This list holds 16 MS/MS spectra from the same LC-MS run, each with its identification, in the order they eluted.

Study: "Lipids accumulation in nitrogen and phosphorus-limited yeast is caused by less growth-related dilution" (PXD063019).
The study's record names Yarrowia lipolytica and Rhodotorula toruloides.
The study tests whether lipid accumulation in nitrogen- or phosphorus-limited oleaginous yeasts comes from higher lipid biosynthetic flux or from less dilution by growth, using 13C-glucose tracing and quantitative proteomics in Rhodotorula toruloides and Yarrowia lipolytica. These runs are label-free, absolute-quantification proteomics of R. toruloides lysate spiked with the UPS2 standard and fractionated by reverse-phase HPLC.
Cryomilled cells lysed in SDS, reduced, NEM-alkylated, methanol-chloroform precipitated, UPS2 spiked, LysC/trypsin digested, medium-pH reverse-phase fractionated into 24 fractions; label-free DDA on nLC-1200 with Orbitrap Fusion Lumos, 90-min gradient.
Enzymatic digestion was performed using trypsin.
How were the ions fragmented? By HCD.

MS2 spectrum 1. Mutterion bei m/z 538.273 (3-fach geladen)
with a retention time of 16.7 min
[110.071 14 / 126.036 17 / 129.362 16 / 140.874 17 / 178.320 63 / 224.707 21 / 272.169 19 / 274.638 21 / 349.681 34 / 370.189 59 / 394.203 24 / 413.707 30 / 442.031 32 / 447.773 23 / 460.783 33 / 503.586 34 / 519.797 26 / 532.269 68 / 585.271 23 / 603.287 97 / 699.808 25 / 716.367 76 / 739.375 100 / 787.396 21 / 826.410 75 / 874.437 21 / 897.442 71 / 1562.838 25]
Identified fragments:
| m/z | ion |
|---|---|
| 739.375 | y7 |
| 370.189 | y7++ |
| 826.410 | y8 +S |
| 413.707 | y8++ |
| 897.442 | y9 +A |
| 603.287 | b6 |
| 716.367 | b7 +L |
| 787.396 | b8 +A |
| 394.203 | b8++ |
| 874.437 | b9 +S |
| 585.271 | b6-H2O |
| 349.681 | b7-H2O++ |
| 532.269 | precursor-H2O+++ |
| 110.071 | immonium H |
Candidate sequences:
1) RNSGSTLASPSHVGDK - 0.90
Elemental formula: C65H109N23O25
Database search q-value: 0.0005
Precursor neutral mass: 1611.797 Da

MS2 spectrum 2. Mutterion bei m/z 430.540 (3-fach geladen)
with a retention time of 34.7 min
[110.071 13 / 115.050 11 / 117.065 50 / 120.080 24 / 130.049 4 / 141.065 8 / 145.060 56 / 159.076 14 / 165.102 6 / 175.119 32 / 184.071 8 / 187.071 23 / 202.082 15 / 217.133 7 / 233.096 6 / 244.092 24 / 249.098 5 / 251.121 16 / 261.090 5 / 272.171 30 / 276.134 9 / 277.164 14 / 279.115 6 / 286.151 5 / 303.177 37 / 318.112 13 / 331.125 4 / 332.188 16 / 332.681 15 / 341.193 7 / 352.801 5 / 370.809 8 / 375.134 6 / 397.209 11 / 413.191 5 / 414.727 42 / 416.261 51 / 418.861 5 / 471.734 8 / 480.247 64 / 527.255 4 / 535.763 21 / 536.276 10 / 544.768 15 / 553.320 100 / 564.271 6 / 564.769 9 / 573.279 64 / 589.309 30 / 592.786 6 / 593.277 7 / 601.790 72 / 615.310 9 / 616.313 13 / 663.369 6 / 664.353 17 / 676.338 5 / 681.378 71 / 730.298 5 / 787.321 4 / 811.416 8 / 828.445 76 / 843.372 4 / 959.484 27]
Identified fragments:
| m/z | ion |
|---|---|
| 175.119 | y1 +R |
| 303.177 | y2 +Q |
| 416.261 | y3 +L |
| 553.320 | y4 +H |
| 277.164 | y4++ |
| 681.378 | y5 +Q |
| 341.193 | y5++ |
| 828.445 | y6 +F |
| 414.727 | y6++ |
| 959.484 | y7 +M |
| 480.247 | y7++ |
| 544.768 | y8++ +E |
| 573.279 | y9++ +G |
| 601.790 | y10++ +G |
| 145.060 | b2 +SG |
| 202.082 | b3 +G |
| 331.125 | b4 +E |
| 286.151 | y2-NH3 |
| 664.353 | y5-NH3 |
| 332.681 | y5-NH3++ |
| 811.416 | y6-NH3 |
| 471.734 | y7-NH3++ |
| 535.763 | y8-H2O++ |
| 564.271 | y9-H2O++ |
| 564.769 | y9-NH3++ |
| 592.786 | y10-H2O++ |
| 593.277 | y10-NH3++ |
| 184.071 | b3-H2O |
| 117.065 | a2 |
| 115.050 | internal-GG |
| 159.076 | internal-GE-CO |
| 187.071 | internal-GE |
| 233.096 | internal-EM-CO |
| 244.092 | internal-GGE |
| 251.121 | internal-MF-CO |
| 261.090 | internal-EM |
| 276.134 | internal-FQ |
| 279.115 | internal-MF |
| 318.112 | internal-GEM |
| 375.134 | internal-GGEM |
| 413.191 | internal-FQH |
| 110.071 | immonium H |
| 120.080 | immonium F |
Candidate sequences:
1) SGGEMFQHLQR - 0.99
Elemental formula: C54H84N18O17S
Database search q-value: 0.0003
Precursor neutral mass: 1288.598 Da

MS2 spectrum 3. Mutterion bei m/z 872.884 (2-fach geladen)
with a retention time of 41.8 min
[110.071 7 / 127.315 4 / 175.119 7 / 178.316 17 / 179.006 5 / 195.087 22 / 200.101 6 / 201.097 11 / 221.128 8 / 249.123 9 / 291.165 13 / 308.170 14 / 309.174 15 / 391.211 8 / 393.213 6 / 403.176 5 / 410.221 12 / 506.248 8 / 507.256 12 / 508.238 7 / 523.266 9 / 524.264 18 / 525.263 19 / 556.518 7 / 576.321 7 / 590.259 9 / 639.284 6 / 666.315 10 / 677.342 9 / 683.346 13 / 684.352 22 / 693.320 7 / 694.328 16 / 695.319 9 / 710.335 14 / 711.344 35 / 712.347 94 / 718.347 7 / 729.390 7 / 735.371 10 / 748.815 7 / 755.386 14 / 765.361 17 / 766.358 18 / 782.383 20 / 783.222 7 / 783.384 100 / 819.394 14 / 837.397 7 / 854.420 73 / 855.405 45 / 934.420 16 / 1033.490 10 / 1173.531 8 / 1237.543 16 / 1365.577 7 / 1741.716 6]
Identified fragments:
| m/z | ion |
|---|---|
| 175.119 | y1 +R |
| 819.394 | y8 |
| 934.420 | y9 +D |
| 1033.490 | y10 +V |
| 1237.543 | y12 +GM(ox) |
| 249.123 | b2 +TF |
| 508.238 | y10-H2O++ |
| 221.128 | a2 |
Candidate sequences:
1) TFMQGM(ox)VDNEGSVTGR - 0.90
Elemental formula: C70H113N21O27S2
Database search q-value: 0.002
Precursor neutral mass: 1743.753 Da

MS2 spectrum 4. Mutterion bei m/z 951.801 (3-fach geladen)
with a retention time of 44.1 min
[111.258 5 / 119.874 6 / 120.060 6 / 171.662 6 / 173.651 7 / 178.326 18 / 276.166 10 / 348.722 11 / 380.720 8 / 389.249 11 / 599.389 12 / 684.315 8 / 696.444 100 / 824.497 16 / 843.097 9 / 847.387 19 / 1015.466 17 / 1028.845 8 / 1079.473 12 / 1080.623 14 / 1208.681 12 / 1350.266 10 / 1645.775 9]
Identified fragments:
| m/z | ion |
|---|---|
| 276.166 | y2 +TR |
| 389.249 | y3 +L |
| 599.389 | y5 +PL |
| 696.444 | y6 +P |
| 348.722 | y6++ |
| 824.497 | y7 +Q |
| 1080.623 | y9 +QQ |
| 1208.681 | y10 +Q |
| 684.315 | b6 |
| 847.387 | b7 +Y |
| 1015.466 | b9 +PA |
| 1079.473 | b19++ |
Candidate sequences:
1) YPHSQAYPASAESQQQQQQPPLLTR - 0.90
Elemental formula: C124H189N37O41
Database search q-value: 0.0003
Precursor neutral mass: 2852.381 Da

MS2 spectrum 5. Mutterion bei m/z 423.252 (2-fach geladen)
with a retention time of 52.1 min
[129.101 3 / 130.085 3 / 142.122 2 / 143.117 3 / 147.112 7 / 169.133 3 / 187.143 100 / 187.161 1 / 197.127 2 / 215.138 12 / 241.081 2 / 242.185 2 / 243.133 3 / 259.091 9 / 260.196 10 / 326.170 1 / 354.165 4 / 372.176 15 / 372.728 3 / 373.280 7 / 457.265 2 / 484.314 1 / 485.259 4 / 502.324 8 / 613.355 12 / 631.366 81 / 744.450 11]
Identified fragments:
| m/z | ion |
|---|---|
| 147.112 | y1 +K |
| 260.196 | y2 +L |
| 373.280 | y3 +L |
| 502.324 | y4 +E |
| 631.366 | y5 +E |
| 744.450 | y6 +I |
| 372.728 | y6++ |
| 215.138 | b2 +TI |
| 129.101 | y1-H2O |
| 130.085 | y1-NH3 |
| 242.185 | y2-H2O |
| 484.314 | y4-H2O |
| 613.355 | y5-H2O |
| 197.127 | b2-H2O |
| 326.170 | b3-H2O |
| 187.143 | a2 |
| 241.081 | internal-EE-H2O |
| 243.133 | internal-IE |
| 259.091 | internal-EE |
| 354.165 | internal-IEE-H2O |
| 372.176 | internal-IEE |
| 485.259 | internal-IEEL |
Candidate sequences:
1) TIEELLK - 0.99
Elemental formula: C38H68N8O13
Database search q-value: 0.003
Precursor neutral mass: 844.489 Da

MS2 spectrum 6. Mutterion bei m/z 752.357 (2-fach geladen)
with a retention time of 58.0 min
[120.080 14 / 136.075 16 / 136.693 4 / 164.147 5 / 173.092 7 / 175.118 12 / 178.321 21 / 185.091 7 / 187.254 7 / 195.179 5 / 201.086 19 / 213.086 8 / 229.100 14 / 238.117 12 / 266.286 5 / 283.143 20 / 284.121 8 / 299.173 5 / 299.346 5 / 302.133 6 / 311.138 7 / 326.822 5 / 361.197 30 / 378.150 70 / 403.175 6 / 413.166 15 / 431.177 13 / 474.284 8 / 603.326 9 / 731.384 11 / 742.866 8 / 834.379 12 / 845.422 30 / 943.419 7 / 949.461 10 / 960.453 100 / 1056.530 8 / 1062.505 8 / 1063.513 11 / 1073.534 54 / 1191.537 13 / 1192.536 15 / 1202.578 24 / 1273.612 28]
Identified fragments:
| m/z | ion |
|---|---|
| 175.118 | y1 +R |
| 361.197 | y2 +W |
| 474.284 | y3 +I |
| 603.326 | y4 +E |
| 731.384 | y5 +Q |
| 845.422 | y6 +N |
| 960.453 | y7 +D |
| 1073.534 | y8 +I |
| 1202.578 | y9 +E |
| 1273.612 | y10 +A |
| 302.133 | b3 +ETA |
| 431.177 | b4 +E |
| 943.419 | y7-NH3 |
| 213.086 | b2-H2O |
| 284.121 | b3-H2O |
| 413.166 | b4-H2O |
| 173.092 | internal-TA |
| 201.086 | internal-AE |
Candidate sequences:
1) ETAEIDNQEIWR - 0.99
Elemental formula: C64H98N18O24
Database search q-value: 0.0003
Precursor neutral mass: 1502.699 Da

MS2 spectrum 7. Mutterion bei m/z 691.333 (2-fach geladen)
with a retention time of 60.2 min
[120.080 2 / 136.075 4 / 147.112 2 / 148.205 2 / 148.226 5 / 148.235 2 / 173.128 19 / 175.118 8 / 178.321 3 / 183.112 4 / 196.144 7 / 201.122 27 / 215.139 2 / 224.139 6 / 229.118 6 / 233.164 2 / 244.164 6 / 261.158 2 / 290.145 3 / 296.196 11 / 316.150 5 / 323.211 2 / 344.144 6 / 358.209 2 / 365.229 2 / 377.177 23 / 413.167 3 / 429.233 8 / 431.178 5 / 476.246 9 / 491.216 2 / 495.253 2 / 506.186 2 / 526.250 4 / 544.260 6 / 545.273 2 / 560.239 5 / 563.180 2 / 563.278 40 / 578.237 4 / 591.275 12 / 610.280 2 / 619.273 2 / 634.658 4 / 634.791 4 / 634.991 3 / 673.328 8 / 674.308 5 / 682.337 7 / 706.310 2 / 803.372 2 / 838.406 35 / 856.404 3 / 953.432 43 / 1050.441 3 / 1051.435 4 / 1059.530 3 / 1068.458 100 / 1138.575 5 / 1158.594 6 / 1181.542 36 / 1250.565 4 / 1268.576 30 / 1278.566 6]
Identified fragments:
| m/z | ion |
|---|---|
| 175.118 | y1 +R |
| 290.145 | y2 +D |
| 377.177 | y3 +S |
| 476.246 | y4 +V |
| 563.278 | y5 +S |
| 838.406 | y7 +FQ |
| 953.432 | y8 +D |
| 1068.458 | y9 +D |
| 1181.542 | y10 +I |
| 591.275 | y10++ |
| 1268.576 | y11 +S |
| 634.791 | y11++ |
| 201.122 | b2 +LS |
| 429.233 | b4 +ID |
| 544.260 | b5 +D |
| 545.273 | y5-H2O |
| 674.308 | y6-NH3 |
| 1050.441 | y9-H2O |
| 1051.435 | y9-NH3 |
| 1250.565 | y11-H2O |
| 183.112 | b2-H2O |
| 296.196 | b3-H2O |
| 526.250 | b5-H2O |
| 173.128 | a2 |
| 229.118 | internal-ID |
| 316.150 | internal-SID |
| 344.144 | internal-IDD |
| 431.178 | internal-SIDD |
| 491.216 | internal-IDDF |
| 506.186 | internal-DDFQ |
| 120.080 | immonium F |
Candidate sequences:
1) LSIDDFQSVSDR - 0.99
Elemental formula: C58H92N16O23
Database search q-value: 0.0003
Precursor neutral mass: 1380.651 Da

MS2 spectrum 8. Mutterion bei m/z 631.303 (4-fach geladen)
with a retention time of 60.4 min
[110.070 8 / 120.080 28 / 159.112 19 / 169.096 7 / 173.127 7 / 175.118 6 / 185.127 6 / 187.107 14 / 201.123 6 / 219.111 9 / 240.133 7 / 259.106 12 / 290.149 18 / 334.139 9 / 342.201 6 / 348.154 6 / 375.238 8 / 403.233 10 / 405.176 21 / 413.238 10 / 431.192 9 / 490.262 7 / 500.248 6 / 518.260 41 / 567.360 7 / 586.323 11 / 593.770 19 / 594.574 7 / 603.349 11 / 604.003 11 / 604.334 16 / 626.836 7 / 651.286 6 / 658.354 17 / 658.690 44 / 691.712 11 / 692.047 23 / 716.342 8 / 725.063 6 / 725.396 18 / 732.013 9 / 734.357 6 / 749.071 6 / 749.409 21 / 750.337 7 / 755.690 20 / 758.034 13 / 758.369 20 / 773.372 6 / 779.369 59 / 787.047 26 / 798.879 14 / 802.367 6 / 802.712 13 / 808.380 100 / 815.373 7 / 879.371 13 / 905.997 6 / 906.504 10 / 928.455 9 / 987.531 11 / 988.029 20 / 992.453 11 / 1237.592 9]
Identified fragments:
| m/z | ion |
|---|---|
| 175.118 | y1 +R |
| 375.238 | y3 +SI |
| 879.371 | y6 +EC(nem)M(ox) |
| 992.453 | y7 +L |
| 593.770 | y9++ +GH |
| 651.286 | y10++ +D |
| 798.879 | y13++ +PVV |
| 732.013 | y17+++ |
| 755.690 | y18+++ +A |
| 779.369 | y19+++ +A |
| 808.380 | y20+++ +S |
| 187.107 | b2 +VS |
| 815.373 | y6-CH4SO |
| 928.455 | y7-CH4SO |
| 169.096 | b2-H2O |
| 240.133 | b3-H2O |
| 159.112 | a2 |
| 110.070 | immonium H |
Candidate sequences:
1) VSAAC(nem)NRVPVVDGHLEC(nem)M(ox)SIR - 0.99
Elemental formula: C105H172N32O34S3
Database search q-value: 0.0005
Precursor neutral mass: 2521.183 Da

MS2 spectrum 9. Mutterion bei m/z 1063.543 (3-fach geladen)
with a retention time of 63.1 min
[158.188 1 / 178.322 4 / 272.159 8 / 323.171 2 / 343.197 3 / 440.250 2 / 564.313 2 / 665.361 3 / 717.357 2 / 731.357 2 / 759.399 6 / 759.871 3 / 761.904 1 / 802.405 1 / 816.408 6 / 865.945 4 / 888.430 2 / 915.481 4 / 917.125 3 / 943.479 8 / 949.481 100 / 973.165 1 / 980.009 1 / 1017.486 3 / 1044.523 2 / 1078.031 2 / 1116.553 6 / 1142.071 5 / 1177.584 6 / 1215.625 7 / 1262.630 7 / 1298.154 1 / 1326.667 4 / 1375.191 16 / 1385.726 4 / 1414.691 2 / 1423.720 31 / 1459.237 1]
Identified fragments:
| m/z | ion |
|---|---|
| 759.399 | y7 |
| 1017.486 | y9 +EE |
| 1116.553 | y10 +V |
| 1215.625 | y11 +V |
| 1385.726 | y13 +GI |
| 761.904 | y14++ +H |
| 1078.031 | y22++ |
| 1142.071 | y24++ +GA |
| 1177.584 | y25++ +A |
| 1262.630 | y27++ +GL |
| 1298.154 | y28++ +A |
| 1326.667 | y29++ +G |
| 1375.191 | y30++ +P |
| 1423.720 | y31++ +P |
| 1459.237 | y32++ +A |
| 973.165 | y32+++ |
| 272.159 | b3 +TGL |
| 343.197 | b4 +A |
| 440.250 | b5 +P |
| 665.361 | b8 +PGA |
| 323.171 | internal-APPG |
Candidate sequences:
1) TGLAPPGAGLAGAGATTSTGGHGIVVEEPSVEATR - 0.90
Elemental formula: C135H222N40O49
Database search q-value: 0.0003
Precursor neutral mass: 3187.607 Da

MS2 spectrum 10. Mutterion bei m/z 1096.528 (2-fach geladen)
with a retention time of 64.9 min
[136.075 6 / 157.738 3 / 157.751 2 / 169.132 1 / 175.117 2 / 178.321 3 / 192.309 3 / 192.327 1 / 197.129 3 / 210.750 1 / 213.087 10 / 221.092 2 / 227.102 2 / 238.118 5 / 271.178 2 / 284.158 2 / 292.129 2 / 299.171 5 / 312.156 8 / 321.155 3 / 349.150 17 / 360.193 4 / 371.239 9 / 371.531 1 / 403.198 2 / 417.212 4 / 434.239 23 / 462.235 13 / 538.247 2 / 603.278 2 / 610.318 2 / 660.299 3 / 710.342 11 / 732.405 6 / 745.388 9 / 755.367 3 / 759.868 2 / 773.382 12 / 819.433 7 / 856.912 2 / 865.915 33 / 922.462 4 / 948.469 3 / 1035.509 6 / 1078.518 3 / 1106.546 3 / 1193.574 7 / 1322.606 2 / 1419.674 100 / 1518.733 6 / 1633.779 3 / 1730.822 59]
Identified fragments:
| m/z | ion |
|---|---|
| 175.117 | y1 +R |
| 371.239 | y3 +PV |
| 732.405 | y6 +PTY |
| 819.433 | y7 +S |
| 948.469 | y8 +E |
| 1035.509 | y9 +S |
| 1106.546 | y10 +A |
| 1193.574 | y11 +S |
| 1322.606 | y12 +E |
| 1419.674 | y13 +P |
| 710.342 | y13++ |
| 1518.733 | y14 +V |
| 759.868 | y14++ |
| 1633.779 | y15 +D |
| 1730.822 | y16 +P |
| 865.915 | y16++ |
| 922.462 | y17++ +L |
| 292.129 | b3 +GAY |
| 349.150 | b4 +G |
| 462.235 | b5 +L |
| 773.382 | b8 +PDV |
| 856.912 | y16-H2O++ |
| 755.367 | b8-H2O |
| 321.155 | a4 |
| 434.239 | a5 |
| 745.388 | a8 |
| 169.132 | internal-VP-CO |
| 197.129 | internal-VP |
| 213.087 | internal-PD |
| 221.092 | internal-YG |
| 227.102 | internal-PE |
| 312.156 | internal-PDV |
| 360.193 | internal-YPV |
| 538.247 | internal-PDVPE |
| 136.075 | immonium Y |
Candidate sequences:
1) GAYGLPDVPESASESPTYPVR - 0.99
Elemental formula: C97H146N24O34
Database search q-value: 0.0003
Precursor neutral mass: 2191.041 Da

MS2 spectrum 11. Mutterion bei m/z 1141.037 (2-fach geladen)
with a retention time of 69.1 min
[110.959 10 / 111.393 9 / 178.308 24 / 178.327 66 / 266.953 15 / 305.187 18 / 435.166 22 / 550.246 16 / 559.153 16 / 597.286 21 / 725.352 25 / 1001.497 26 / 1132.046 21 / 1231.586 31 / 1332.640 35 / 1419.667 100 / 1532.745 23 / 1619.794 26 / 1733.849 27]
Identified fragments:
| m/z | ion |
|---|---|
| 305.187 | y3 +GTK |
| 597.286 | y5 +YE |
| 725.352 | y6 +Q |
| 1001.497 | y8 +YL |
| 1231.586 | y10 +TE |
| 1332.640 | y11 +T |
| 1419.667 | y12 +S |
| 1532.745 | y13 +I |
| 1619.794 | y14 +S |
| 1733.849 | y15 +N |
| 435.166 | b3 +WTM(ox) |
| 1132.046 | precursor-H2O++ |
Candidate sequences:
1) WTM(ox)LNSISTTEYLQYEGTK - 0.99
Elemental formula: C101H153N23O35S
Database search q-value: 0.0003
Precursor neutral mass: 2280.059 Da

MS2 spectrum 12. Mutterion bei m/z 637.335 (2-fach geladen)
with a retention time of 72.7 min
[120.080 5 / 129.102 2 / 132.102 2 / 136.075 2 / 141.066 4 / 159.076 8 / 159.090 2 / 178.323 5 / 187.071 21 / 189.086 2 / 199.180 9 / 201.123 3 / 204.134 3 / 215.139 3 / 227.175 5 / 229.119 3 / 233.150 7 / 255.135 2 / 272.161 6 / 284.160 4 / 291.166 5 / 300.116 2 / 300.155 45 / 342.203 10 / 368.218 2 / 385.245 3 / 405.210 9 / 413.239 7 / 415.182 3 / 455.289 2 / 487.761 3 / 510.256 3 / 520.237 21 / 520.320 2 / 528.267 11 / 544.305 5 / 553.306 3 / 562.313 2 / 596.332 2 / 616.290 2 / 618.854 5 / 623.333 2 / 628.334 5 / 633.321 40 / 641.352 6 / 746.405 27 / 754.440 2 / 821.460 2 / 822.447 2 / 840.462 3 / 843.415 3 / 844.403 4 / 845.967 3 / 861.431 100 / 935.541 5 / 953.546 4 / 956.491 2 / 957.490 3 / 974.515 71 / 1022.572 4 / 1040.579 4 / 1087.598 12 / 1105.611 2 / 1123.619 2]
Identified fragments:
| m/z | ion |
|---|---|
| 204.134 | y2 +GK |
| 291.166 | y3 +S |
| 405.210 | y4 +N |
| 520.237 | y5 +D |
| 633.321 | y6 +L |
| 746.405 | y7 +I |
| 861.431 | y8 +D |
| 974.515 | y9 +L |
| 487.761 | y9++ |
| 1087.598 | y10 +I |
| 544.305 | y10++ |
| 187.071 | b2 +GE |
| 300.155 | b3 +I |
| 413.239 | b4 +L |
| 528.267 | b5 +D |
| 641.352 | b6 +I |
| 754.440 | b7 +L |
| 129.102 | y1-H2O |
| 616.290 | y6-NH3 |
| 843.415 | y8-H2O |
| 844.403 | y8-NH3 |
| 957.490 | y9-NH3 |
| 510.256 | b5-H2O |
| 159.076 | a2 |
| 272.161 | a3 |
| 385.245 | a4 |
| 628.334 | precursor-H2O++ |
| 199.180 | internal-IL-CO |
| 201.123 | internal-LD-CO |
| 227.175 | internal-IL |
| 229.119 | internal-LD |
| 342.203 | internal-ILD |
| 455.289 | internal-ILDI |
Candidate sequences:
1) GEILDILDNSGK - 0.99
Elemental formula: C54H92N14O21
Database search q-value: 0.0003
Precursor neutral mass: 1272.655 Da

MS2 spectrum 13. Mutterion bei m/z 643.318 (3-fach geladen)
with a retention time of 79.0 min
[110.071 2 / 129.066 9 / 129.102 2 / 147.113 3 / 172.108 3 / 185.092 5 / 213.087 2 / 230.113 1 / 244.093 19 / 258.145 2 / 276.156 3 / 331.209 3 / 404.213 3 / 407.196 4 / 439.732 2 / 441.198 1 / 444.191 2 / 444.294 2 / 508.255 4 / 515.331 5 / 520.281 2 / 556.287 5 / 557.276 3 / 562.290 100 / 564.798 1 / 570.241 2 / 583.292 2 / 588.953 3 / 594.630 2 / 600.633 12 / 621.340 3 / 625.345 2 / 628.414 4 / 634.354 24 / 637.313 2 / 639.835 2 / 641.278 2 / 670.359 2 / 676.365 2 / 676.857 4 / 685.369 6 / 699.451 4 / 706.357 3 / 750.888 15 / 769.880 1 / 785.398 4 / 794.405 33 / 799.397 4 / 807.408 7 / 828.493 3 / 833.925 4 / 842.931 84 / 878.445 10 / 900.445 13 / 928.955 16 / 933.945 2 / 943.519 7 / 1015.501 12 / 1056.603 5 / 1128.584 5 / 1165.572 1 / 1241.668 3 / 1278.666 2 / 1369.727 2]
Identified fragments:
| m/z | ion |
|---|---|
| 147.113 | y1 +K |
| 276.156 | y2 +E |
| 407.196 | y3 +M |
| 520.281 | y4 +L |
| 706.357 | y5 +W |
| 807.408 | y6 +T |
| 878.445 | y7 +A |
| 1015.501 | y8 +H |
| 508.255 | y8++ |
| 1128.584 | y9 +L |
| 564.798 | y9++ |
| 1241.668 | y10 +L |
| 621.340 | y10++ |
| 1369.727 | y11 +Q |
| 685.369 | y11++ |
| 750.888 | y12++ +M |
| 794.405 | y13++ +S |
| 842.931 | y14++ +P |
| 562.290 | y14+++ |
| 900.445 | y15++ +D |
| 600.633 | y15+++ |
| 928.955 | y16++ +G |
| 129.066 | b2 +AG |
| 244.093 | b3 +D |
| 129.102 | y1-H2O |
| 258.145 | y2-H2O |
| 556.287 | y9-NH3++ |
| 676.365 | y11-H2O++ |
| 676.857 | y11-NH3++ |
| 785.398 | y13-H2O++ |
| 833.925 | y14-H2O++ |
| 637.313 | precursor-H2O+++ |
| 185.092 | internal-PS |
| 213.087 | internal-DP |
| 444.191 | internal-PSMQ |
| 557.276 | internal-PSMQL |
| 670.359 | internal-PSMQLL |
| 110.071 | immonium H |
Candidate sequences:
1) AGDPSMQLLHATWLMEK - 0.99
Elemental formula: C85H134N22O25S2
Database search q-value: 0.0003
Precursor neutral mass: 1926.932 Da
Looks chimeric with: QTIDEAIALGVR, charge 2, m/z 643.36; its peaks: b2 230.113, y3 331.209, y4 444.294, y5 515.331, y6 628.414, y7 699.451, y8 828.493, y9 943.519, y10 1056.603

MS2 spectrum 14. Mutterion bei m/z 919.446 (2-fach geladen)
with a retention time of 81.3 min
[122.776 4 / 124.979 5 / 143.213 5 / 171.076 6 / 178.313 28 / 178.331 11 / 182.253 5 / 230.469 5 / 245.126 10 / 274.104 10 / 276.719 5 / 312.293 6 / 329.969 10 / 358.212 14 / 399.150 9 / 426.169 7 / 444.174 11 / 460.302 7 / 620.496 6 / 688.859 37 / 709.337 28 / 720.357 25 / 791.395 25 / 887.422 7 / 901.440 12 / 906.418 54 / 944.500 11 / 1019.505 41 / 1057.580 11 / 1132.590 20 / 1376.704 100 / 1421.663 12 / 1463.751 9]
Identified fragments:
| m/z | ion |
|---|---|
| 720.357 | y6 |
| 791.395 | y7 +A |
| 906.418 | y8 +D |
| 1019.505 | y9 +L |
| 1132.590 | y10 +L |
| 1376.704 | y12 +PF |
| 688.859 | y12++ |
| 1463.751 | y13 +S |
| 274.104 | b3 +ADS |
| 444.174 | b5-H2O |
| 358.212 | internal-PFL |
Candidate sequences:
1) ADSTSPFLLDAPEEAFK - 0.99
Elemental formula: C83H124N18O29
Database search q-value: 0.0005
Precursor neutral mass: 1836.877 Da

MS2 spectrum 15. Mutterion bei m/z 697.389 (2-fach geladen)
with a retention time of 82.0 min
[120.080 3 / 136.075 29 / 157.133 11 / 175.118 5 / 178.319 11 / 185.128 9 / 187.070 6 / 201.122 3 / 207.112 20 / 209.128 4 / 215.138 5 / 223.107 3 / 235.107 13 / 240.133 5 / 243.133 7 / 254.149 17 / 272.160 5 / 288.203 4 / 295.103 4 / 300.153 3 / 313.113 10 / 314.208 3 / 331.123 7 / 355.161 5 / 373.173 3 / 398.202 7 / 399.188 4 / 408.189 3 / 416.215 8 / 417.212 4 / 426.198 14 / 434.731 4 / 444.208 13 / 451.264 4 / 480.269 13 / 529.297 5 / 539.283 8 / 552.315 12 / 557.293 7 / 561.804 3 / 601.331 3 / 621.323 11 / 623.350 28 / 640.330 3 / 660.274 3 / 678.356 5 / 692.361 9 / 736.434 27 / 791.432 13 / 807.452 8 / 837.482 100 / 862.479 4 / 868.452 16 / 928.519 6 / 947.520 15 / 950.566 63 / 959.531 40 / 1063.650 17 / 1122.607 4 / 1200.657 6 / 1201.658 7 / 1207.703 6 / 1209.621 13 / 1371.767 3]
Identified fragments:
| m/z | ion |
|---|---|
| 175.118 | y1 +R |
| 288.203 | y2 +I |
| 451.264 | y3 +Y |
| 552.315 | y4 +T |
| 623.350 | y5 +A |
| 736.434 | y6 +L |
| 837.482 | y7 +T |
| 950.566 | y8 +I |
| 1063.650 | y9 +L |
| 1207.703 | y11 +GS |
| 187.070 | b2 +AD |
| 331.123 | b4 +GS |
| 444.208 | b5 +L |
| 557.293 | b6 +I |
| 313.113 | b4-H2O |
| 426.198 | b5-H2O |
| 539.283 | b6-H2O |
| 640.330 | b7-H2O |
| 416.215 | a5 |
| 529.297 | a6 |
| 157.133 | internal-LA-CO |
| 185.128 | internal-LA |
| 201.122 | internal-SL |
| 215.138 | internal-IT |
| 314.208 | internal-SLI |
| 373.173 | internal-DGSL |
| 136.075 | immonium Y |
Candidate sequences:
1) ADGSLITLATYIR - 0.99
Elemental formula: C62H104N16O20
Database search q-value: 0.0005
Precursor neutral mass: 1392.763 Da

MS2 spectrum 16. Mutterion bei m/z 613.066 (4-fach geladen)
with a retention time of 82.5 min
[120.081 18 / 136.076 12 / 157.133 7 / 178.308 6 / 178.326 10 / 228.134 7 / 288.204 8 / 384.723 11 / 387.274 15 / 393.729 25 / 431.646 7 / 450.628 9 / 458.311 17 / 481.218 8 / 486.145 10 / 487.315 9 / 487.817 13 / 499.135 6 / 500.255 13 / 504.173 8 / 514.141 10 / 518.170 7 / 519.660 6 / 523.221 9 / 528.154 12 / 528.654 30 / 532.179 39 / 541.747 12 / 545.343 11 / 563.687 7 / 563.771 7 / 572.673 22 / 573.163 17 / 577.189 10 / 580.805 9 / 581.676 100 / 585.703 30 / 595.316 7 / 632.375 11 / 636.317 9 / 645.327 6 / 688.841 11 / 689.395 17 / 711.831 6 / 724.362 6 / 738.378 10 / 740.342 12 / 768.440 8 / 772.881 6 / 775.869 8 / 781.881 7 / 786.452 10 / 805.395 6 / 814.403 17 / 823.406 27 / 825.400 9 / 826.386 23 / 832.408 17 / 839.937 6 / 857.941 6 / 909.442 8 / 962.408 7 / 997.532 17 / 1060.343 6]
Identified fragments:
| m/z | ion |
|---|---|
| 288.204 | y2 +LR |
| 387.274 | y3 +V |
| 458.311 | y4 +A |
| 545.343 | y5 +S |
| 632.375 | y6 +S |
| 689.395 | y7 +G |
| 786.452 | y8 +P |
| 393.729 | y8++ |
| 857.941 | y16++ |
| 580.805 | y22++++ |
| 523.221 | b5 |
| 636.317 | b6 +L |
| 688.841 | b12++ |
| 738.378 | b13++ +V |
| 781.881 | b14++ +S |
| 832.408 | b15++ +T |
| 909.442 | b17++ +PG |
| 768.440 | y8-H2O |
| 384.723 | y8-H2O++ |
| 772.881 | b14-H2O++ |
| 823.406 | b15-H2O++ |
| 120.081 | immonium F |
Candidate sequences:
1) ENHAALVDFLEHVSTPGSSAVLR - 0.99
Elemental formula: C107H169N31O35
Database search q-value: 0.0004
Precursor neutral mass: 2448.235 Da